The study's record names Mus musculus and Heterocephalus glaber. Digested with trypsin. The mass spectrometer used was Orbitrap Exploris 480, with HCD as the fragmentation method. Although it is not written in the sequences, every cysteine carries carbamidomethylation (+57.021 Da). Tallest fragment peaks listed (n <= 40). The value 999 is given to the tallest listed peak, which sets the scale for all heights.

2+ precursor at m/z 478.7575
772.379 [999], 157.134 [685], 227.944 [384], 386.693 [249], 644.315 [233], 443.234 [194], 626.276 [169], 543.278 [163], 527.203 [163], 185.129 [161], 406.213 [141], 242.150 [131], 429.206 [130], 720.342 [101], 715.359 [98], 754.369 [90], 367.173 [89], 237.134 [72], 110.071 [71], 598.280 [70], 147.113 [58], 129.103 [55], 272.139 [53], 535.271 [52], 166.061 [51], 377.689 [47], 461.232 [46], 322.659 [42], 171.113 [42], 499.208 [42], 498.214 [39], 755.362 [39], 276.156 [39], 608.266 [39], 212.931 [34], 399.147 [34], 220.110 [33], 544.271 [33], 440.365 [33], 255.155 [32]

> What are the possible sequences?
ALGATHCVK, probability 0.90

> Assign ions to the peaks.
110.071	imm. H
129.103	y1-H2O+
147.113	y1+
157.134	a2+
171.113	internal LG
185.129	b2+
242.150	b3+
272.139	y4++
322.659	y5++
367.173	internal GATH
377.689	y7-H2O++
386.693	y7++
399.147	internal THC
406.213	y3+
443.234	y8++
498.214	internal THCV
543.278	y4+
644.315	y5+
715.359	y6+
754.369	y7-H2O+
755.362	y7-NH3+
772.379	y7+

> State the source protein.
ES1 protein homolog, mitochondrial isoform X1 (CUNH21orf33, A0AAX6P2N6, Heterocephalus glaber), residues 220 to 228; the same sequence is also encoded elsewhere (other genes: 1).

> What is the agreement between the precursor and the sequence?
Using the theoretical m/z of 478.7527, one obtains an error of +9.9 ppm.

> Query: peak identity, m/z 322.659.
Peak at m/z 322.659, assigned y5++: the last 5 residues (THCVK), charge 2+.